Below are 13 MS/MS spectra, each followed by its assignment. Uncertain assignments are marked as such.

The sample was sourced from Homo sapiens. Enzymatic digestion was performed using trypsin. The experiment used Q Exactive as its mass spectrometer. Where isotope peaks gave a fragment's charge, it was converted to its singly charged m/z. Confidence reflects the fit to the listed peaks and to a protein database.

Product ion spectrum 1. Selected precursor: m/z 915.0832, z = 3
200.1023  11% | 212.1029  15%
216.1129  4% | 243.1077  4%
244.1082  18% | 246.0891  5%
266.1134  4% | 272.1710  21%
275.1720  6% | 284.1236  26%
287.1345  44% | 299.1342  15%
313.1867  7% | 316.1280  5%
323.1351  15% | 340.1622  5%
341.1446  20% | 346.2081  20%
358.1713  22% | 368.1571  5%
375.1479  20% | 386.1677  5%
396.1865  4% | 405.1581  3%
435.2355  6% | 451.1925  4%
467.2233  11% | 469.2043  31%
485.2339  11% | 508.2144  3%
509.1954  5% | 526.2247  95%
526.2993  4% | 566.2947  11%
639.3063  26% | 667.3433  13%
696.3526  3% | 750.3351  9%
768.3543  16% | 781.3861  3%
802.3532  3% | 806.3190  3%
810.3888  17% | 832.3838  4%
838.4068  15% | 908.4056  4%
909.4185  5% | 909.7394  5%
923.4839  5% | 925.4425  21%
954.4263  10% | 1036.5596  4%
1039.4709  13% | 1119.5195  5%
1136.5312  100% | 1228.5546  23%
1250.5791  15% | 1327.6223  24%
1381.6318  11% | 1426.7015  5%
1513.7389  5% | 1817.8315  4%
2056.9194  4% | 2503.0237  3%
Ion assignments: 275.17 y2; 346.21 y3; 566.29 y5; 667.34 y6; 781.39 y7; 838.41 y8; 925.44 y9; 1039.47 y10; 1136.53 y11; 1250.58 y12; 1381.63 y13; 200.10 b2; 358.17 b4; 908.41 y9-NH3; 1119.52 y11-NH3; 284.12 b3-NH3; 340.16 b4-H2O; 341.14 b4-NH3; 469.20 b5-NH3; 526.22 b6-NH3; 639.31 b7-NH3; 768.35 b8-NH3; 954.43 b9-NH3; 212.10 int(NP); 216.11 int(GW-CO); 243.11 int(GQG); 244.11 int(GW); 246.09 int(MN); 287.13 int(TGQ); 299.13 int(PNS); 316.13 int(EW); 375.15 int(GWM)
Putative IDs:
- QATGQGLEWM[Oxidation]GWMNPNSGNTGYAQK selected as M+1 (prob. 80%)
- QATGQGLEWMGWM[Oxidation]NPNSGNTGYAQK selected as M+1 (prob. 5%)

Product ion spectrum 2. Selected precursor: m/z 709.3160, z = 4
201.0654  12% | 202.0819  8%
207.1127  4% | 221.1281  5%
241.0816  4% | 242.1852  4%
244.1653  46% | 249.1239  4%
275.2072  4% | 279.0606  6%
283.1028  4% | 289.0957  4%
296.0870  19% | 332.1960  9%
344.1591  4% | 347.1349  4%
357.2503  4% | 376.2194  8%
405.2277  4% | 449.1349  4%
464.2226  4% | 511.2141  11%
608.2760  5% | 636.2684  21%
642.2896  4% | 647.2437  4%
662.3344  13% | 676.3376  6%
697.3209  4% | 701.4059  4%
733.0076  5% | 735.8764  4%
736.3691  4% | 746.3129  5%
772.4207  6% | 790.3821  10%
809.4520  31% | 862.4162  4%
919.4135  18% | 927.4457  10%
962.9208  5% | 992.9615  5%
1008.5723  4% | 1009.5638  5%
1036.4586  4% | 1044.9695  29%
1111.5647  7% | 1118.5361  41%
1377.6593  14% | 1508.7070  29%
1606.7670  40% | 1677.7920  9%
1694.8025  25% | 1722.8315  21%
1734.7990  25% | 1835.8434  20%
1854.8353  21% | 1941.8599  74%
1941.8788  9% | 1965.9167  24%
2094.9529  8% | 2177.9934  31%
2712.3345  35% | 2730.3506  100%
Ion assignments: 376.22 y3; 676.34 y5; 790.38 y6; 927.45 y7; 464.22 y7^2; 1111.56 y9; 1377.66 y11; 1508.71 y12; 1694.80 y14; 1854.84 y15; 1941.88 y16; 1044.97 y17^2; 347.13 b2; 647.24 b5; 746.31 b6; 1677.79 y14-NH3; 919.41 y15-NH3^2; 962.92 y16-NH3^2; 1036.46 y17-NH3^2
Putative IDs:
- W[Dioxidation]QEGNVFSC[Carbamidomethyl]SVMHEALHNHYTQK (prob. 90%)
Mods: dioxidation on W1 and carbamidomethylation on C9
Theoretical neutral mass: 2833.2337 Da

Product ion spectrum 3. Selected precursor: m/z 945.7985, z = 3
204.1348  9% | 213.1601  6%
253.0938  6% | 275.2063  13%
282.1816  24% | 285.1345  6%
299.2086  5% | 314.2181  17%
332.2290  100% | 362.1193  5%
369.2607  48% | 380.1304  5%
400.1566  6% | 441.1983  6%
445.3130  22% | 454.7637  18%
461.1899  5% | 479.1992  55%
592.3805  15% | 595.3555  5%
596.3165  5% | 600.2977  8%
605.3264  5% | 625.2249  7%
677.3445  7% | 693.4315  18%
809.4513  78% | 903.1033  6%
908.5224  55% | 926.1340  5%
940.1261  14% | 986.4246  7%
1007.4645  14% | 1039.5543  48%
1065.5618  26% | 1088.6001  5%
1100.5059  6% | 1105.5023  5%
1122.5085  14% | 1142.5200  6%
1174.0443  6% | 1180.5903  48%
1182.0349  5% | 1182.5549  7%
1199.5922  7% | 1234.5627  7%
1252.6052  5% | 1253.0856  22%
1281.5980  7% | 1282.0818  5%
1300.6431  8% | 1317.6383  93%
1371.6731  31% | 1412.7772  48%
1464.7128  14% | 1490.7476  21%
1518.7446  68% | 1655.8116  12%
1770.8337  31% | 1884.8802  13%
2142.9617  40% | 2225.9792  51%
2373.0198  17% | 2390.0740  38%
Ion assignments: 204.13 y1; 332.23 y2; 445.31 y3; 592.38 y4; 693.43 y5; 1065.56 y8; 1180.59 y9; 1317.64 y10; 1464.71 y11; 213.16 b2; 369.26 b3; 595.36 b5; 809.45 b7; 908.52 b8; 454.76 b8^2; 1039.55 b9; 1199.59 b10; 600.30 b10^2; 1300.64 b11; 1371.67 b12; 1518.74 b13; 1655.81 b14; 1770.83 b15; 1884.88 b16; 1007.46 b17^2; 2142.96 b18; 1122.51 b19^2; 314.22 y2-H2O; 1182.55 b10-NH3; 677.34 b12-H2O^2; 2225.98 b19-H2O; 1490.75 a13; 940.13 parent-NH3^3; 253.09 int(HD); 285.13 int(FH); 441.20 int(PEVD)
Putative IDs:
- LVRPEVDVMC[Carbamidomethyl]TAFHDNEETFLKK[Carbamidomethyl] (prob. 45%)
- LVRPEVDVMC[Carbamidomethyl]TAFHDNEETFLK[Carbamidomethyl]K (prob. 25%)

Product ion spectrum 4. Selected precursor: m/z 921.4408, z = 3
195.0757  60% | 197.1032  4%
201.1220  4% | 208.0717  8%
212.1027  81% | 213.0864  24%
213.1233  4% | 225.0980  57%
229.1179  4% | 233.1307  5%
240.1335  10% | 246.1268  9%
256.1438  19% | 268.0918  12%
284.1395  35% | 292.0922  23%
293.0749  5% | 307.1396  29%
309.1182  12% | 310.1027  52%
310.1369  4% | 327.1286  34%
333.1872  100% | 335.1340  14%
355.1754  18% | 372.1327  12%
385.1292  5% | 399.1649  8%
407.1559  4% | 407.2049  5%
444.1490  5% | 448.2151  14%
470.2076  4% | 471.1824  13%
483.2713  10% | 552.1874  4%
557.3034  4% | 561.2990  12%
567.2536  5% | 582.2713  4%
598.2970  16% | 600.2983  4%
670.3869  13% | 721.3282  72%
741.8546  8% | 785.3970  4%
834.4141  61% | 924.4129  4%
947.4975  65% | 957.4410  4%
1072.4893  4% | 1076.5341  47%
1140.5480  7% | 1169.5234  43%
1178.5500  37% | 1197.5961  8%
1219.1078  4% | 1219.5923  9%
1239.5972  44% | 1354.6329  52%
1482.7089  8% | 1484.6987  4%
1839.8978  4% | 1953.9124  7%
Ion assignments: 333.19 y3; 448.22 y4; 561.30 y5; 721.33 y6; 834.41 y7; 947.50 y8; 1076.53 y9; 1239.60 y10; 1354.63 y11; 1482.71 y12; 741.85 y12^2; 1953.91 y16; 212.10 b2; 327.13 b3; 924.41 b8; 195.08 b2-NH3; 309.12 b3-H2O; 310.10 b3-NH3; 407.16 b4-NH3; 201.12 int(N[Deamidated]L-CO); 213.09 int(PD); 229.12 int(N[Deamidated]L); 256.14 int(PW-CO); 284.14 int(PW); 310.14 int(PDP); 355.18 int(PWA); 399.16 int(DPW); 483.27 int(PWAK); 567.25 int(PDPWA); 598.30 int(PWAKN[Deamidated])
Putative IDs:
- NPDPWAKN[Deamidated]LNEKDYELLC[Carbamidomethyl]LDGTR (prob. 80%)
- NPDPWAKNLN[Deamidated]EKDYELLC[Carbamidomethyl]LDGTR (prob. 15%)

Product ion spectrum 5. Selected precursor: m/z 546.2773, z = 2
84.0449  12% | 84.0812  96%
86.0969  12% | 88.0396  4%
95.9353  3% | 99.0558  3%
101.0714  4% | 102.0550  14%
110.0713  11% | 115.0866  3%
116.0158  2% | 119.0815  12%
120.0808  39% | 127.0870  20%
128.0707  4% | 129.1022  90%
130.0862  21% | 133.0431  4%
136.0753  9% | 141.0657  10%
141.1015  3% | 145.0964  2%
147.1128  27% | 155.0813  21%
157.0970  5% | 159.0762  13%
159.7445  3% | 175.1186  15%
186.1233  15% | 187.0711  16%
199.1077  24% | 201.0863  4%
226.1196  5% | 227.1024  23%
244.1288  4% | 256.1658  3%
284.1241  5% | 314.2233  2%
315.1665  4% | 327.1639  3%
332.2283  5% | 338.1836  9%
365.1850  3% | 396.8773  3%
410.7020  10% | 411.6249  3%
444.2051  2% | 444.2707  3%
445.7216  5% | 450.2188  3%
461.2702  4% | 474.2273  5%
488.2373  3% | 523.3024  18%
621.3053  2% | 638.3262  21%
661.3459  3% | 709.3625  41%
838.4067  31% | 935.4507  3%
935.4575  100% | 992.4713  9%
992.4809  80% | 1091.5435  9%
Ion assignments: 175.12 y1; 338.18 y2; 523.30 y3; 638.33 y4; 709.36 y5; 838.41 y6; 935.46 y7; 992.48 y8; 157.10 b2; 621.31 y4-NH3; 410.70 y6-H2O^2; 365.19 b4-H2O; 450.22 b8-H2O^2; 129.10 a2; 1091.54 parent; 127.09 int(GP-CO); 155.08 int(GP); 159.08 int(AD-CO); 187.07 int(AD); 199.11 int(PE-CO); 201.09 int(EA); 227.10 int(PE); 284.12 int(GPE); 84.04 immonium E-H2O; 88.04 immonium D; 102.06 immonium E; 136.08 immonium Y
Putative IDs:
- VGPEADK[Carbamidomethyl]YR (prob. 75%)

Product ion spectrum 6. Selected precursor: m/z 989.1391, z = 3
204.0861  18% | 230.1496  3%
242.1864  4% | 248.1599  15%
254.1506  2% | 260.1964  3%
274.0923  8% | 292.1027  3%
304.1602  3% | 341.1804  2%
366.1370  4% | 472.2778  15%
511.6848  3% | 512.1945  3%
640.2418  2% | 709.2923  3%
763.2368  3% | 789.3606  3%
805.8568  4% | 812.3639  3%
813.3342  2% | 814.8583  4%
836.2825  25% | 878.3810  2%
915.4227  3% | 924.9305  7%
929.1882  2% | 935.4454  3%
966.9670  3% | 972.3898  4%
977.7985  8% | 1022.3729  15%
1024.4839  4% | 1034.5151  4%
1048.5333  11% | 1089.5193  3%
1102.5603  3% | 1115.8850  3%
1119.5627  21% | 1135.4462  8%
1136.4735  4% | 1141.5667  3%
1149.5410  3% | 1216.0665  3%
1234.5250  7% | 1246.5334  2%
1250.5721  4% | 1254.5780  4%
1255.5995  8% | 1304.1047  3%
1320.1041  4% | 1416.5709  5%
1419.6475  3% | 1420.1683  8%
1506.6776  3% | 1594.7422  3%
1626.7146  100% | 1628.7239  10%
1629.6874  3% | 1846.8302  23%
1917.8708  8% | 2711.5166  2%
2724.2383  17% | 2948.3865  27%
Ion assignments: 248.16 y2; 1034.52 y9; 1419.65 y12; 1506.68 y13; 1846.83 y17; 1917.87 y18; 1089.52 y20^2; 1254.58 y23^2; 2724.24 y25; 242.19 b2; 935.45 b8; 1048.53 b9; 1119.56 b10; 230.15 y2-H2O; 915.42 y17-NH3^2; 1102.56 b10-NH3; 1250.57 b23-H2O^2; 254.15 int(PGV); 341.18 int(PGVS)
Putative IDs:
- KLSENTDFLAPGVSSFTDSNQQESITK with a sodium ion in place of a proton (+21.982 Da); the site is not settled (prob. 40%)

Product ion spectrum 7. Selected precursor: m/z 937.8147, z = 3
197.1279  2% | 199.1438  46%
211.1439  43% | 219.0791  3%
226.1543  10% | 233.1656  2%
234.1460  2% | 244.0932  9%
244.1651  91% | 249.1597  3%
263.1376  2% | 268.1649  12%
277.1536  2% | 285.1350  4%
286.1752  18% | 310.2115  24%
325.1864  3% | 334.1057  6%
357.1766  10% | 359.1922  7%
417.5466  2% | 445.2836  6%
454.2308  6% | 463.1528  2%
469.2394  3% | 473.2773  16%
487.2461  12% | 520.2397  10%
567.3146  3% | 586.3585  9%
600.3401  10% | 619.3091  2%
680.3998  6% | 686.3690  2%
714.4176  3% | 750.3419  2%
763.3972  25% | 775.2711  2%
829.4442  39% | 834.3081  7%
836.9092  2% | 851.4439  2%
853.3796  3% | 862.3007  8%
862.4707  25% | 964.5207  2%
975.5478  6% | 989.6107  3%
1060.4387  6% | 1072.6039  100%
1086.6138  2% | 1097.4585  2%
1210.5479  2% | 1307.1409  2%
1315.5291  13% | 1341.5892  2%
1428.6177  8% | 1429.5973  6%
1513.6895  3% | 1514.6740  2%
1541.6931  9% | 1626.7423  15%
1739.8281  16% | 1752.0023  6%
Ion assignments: 244.17 y2; 359.19 y3; 487.25 y4; 600.34 y5; 763.40 y6; 862.47 y7; 975.55 y8; 1072.60 y9; 714.42 y12^2; 1752.00 y15; 1307.14 y22^2; 199.14 b2; 286.18 b3; 1060.44 b9; 1626.74 b14; 1739.83 b15; 226.15 y2-H2O; 469.24 y4-H2O; 268.16 b3-H2O; 211.14 int(PL); 219.08 int(SM); 244.09 int(NE); 249.16 int(YI-CO); 263.14 int(VY); 277.15 int(YI); 285.14 int(FH); 310.21 int(PLV); 325.19 int(PLN); 334.11 int(SMD); 357.18 int(LNE); 454.23 int(PLNE); 473.28 int(PLVY); 520.24 int(YIQD); 567.31 int(PLNEL); 586.36 int(PLVYI); 680.40 int(PLNELI)
Putative IDs:
- VVSMDEN[Deamidated]FHPLNELIPLVYIQDPK (prob. 90%)
Mods: deamidation on N7
Theoretical neutral mass: 2810.4201 Da

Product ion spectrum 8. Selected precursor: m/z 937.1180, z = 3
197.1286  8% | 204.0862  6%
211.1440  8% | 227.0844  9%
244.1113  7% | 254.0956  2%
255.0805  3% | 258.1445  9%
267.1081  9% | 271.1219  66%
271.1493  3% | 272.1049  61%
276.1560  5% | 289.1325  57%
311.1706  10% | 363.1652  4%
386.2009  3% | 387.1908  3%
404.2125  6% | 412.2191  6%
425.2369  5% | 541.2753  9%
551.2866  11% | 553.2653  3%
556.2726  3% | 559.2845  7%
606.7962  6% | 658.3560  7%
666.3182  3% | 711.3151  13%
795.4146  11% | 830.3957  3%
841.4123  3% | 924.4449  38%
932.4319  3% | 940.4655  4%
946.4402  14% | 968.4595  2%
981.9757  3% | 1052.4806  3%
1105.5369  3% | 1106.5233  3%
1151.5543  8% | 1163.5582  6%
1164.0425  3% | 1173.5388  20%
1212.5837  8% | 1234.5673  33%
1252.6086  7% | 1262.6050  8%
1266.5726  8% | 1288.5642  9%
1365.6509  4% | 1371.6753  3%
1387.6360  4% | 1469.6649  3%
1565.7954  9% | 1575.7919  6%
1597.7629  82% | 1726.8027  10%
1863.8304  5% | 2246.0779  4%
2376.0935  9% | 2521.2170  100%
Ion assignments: no ion series assigned
Putative IDs: none found

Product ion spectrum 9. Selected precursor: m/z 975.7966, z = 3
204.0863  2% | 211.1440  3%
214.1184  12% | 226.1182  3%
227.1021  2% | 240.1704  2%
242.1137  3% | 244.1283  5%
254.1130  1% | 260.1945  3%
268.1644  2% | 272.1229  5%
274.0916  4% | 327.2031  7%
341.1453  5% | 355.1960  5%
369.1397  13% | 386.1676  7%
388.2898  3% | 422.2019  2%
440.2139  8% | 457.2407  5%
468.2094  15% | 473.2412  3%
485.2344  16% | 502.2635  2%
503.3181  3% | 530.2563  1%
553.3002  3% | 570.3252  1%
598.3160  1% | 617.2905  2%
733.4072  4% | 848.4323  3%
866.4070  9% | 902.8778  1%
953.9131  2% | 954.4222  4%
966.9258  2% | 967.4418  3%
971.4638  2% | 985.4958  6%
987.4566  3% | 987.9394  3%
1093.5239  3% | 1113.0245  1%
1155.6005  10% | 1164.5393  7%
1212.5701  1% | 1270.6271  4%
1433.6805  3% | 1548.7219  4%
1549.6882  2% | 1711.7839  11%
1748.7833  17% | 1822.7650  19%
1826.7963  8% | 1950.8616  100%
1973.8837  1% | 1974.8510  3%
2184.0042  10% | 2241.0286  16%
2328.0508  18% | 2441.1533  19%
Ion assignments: 260.19 y2; 388.29 y3; 503.32 y4; 733.41 y6; 848.43 y7; 985.50 y8; 1155.60 y10; 1270.63 y11; 1433.68 y12; 1548.72 y13; 1711.78 y14; 1826.80 y15; 1973.88 y16; 987.46 y16^2; 2184.00 y18; 2241.03 y19; 2328.05 y20; 1164.54 y20^2; 2441.15 y21; 272.12 b3; 386.17 b4; 485.23 b5; 598.32 b6; 1212.57 y21-NH3^2; 254.11 b3-H2O; 369.14 b4-NH3; 468.21 b5-NH3; 244.13 a3; 457.24 a5; 570.33 a6; 211.14 int(PI); 214.12 int(VN); 242.11 int(SGP); 268.16 int(GPI); 327.20 int(NVI); 355.20 int(ISGP); 473.24 int(PIFD)
Putative IDs:
- N[Deamidated]GVNVISGPIFDYDYDGLHDTEDKIK (prob. 80%)

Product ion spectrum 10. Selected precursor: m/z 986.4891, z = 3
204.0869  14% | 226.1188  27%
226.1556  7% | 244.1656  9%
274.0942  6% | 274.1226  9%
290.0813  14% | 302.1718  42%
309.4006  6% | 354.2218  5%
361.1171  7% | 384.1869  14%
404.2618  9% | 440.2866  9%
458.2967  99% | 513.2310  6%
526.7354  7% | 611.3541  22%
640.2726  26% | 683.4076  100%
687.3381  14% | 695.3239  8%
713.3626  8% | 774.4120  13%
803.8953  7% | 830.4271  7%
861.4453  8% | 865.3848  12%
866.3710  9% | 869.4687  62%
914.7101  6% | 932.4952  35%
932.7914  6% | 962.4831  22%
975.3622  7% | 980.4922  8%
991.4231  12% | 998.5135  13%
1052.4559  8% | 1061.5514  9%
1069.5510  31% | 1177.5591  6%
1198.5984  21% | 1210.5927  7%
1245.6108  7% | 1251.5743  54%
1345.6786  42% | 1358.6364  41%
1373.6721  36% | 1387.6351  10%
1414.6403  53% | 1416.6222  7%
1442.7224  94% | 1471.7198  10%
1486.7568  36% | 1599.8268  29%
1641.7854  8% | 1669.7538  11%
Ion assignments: 458.30 y4; 683.41 y6; 869.47 y8; 998.51 y9; 1069.55 y10; 1198.60 y11; 1358.64 y12; 1471.72 y13; 226.16 b2; 611.35 b6; 774.41 b7; 861.45 b8; 962.48 b9; 1373.67 b14; 687.34 b14^2; 1486.76 b15; 1599.83 b16; 980.49 b19^2; 440.29 y4-H2O; 1177.56 b23-H2O^2; 1345.68 a14; 226.12 int(PQ); 274.12 int(LC[Carbamidomethyl]); 290.08 int(C[Carbamidomethyl]E); 361.12 int(C[Carbamidomethyl]EA); 384.19 int(PQSA)
Putative IDs:
- KPQSAVYSTGSN[Ammonia-loss]GILLC[Carbamidomethyl]EAEGEPQPTIK (prob. 70%)

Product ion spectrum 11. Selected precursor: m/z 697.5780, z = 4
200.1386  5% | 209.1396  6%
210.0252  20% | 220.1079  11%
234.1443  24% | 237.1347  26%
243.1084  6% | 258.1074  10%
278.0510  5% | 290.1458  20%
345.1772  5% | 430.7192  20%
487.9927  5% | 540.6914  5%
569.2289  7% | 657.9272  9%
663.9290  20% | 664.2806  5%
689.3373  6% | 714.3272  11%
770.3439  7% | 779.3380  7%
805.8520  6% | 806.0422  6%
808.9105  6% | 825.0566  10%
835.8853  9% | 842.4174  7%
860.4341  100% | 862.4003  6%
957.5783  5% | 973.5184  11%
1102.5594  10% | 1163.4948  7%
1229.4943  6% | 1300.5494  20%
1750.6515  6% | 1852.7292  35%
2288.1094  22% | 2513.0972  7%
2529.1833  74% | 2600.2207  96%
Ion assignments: 234.14 y2; 860.43 y8; 430.72 y8^2; 973.52 y9; 1102.56 y10; 808.91 y15^2; 2288.11 y21; 806.04 y22^3; 825.06 y23^3; 258.11 b3; 779.34 b16^2; 345.18 y3-H2O; 689.34 y6-NH3; 842.42 y8-H2O; 243.11 int(GGQ)
Putative IDs:
- GEAGGQAEAREN[Deamidated]GEEAKELPGETLESK (prob. 75%)

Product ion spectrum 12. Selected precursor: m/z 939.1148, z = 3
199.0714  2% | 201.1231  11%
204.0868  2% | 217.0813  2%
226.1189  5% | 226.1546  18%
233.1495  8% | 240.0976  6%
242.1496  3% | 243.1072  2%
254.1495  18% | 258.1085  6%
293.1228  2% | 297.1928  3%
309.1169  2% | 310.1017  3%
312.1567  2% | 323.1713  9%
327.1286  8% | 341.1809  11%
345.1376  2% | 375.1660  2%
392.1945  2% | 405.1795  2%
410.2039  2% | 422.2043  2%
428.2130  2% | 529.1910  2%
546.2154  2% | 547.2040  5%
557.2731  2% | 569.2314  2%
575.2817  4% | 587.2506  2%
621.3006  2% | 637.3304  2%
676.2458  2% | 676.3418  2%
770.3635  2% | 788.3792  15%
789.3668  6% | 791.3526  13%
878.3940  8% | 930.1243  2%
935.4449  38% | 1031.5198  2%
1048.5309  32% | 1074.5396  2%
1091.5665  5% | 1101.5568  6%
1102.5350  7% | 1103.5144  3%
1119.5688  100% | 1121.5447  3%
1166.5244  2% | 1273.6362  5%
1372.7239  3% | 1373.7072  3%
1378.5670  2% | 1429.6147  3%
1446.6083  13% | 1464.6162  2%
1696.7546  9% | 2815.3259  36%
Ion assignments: 233.15 y2; 1696.75 y16; 788.38 b7; 935.44 b8; 1048.53 b9; 1119.57 b10; 1273.64 b12; 637.33 b12^2; 1372.72 b13; 770.36 b7-H2O; 1101.56 b10-H2O; 1102.54 b10-NH3; 1091.57 a10; 2815.33 parent; 199.07 int(SE-H2O); 201.12 int(LS); 217.08 int(SE); 226.12 int(APG); 240.10 int(QE-H2O); 243.11 int(NQ); 254.15 int(PGV); 258.11 int(QE); 327.13 int(ENT-H2O); 341.18 int(PGVS); 345.14 int(ENT); 428.21 int(PGVSS); 575.28 int(PGVSSF)
Putative IDs:
- KLSENTDFLAPGVSSFTDSNQQESIT (prob. 90%)
Mods: none
Theoretical neutral mass: 2814.3196 Da

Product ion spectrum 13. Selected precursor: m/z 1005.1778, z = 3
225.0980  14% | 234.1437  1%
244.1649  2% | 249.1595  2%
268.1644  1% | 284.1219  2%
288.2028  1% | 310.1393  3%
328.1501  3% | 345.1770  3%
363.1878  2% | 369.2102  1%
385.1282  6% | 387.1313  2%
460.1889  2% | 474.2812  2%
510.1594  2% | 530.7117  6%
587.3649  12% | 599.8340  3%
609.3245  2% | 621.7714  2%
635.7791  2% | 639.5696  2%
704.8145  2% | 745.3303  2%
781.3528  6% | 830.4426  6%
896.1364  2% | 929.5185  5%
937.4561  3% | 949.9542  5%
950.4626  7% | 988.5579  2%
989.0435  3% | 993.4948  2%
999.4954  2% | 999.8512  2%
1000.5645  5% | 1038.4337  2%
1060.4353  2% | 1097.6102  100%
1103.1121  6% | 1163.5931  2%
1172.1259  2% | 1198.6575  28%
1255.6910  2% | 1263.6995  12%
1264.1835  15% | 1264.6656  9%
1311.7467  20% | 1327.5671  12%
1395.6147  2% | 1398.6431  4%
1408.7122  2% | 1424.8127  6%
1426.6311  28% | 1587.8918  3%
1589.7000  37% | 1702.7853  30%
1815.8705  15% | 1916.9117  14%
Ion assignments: no ion series assigned
Putative IDs: not identified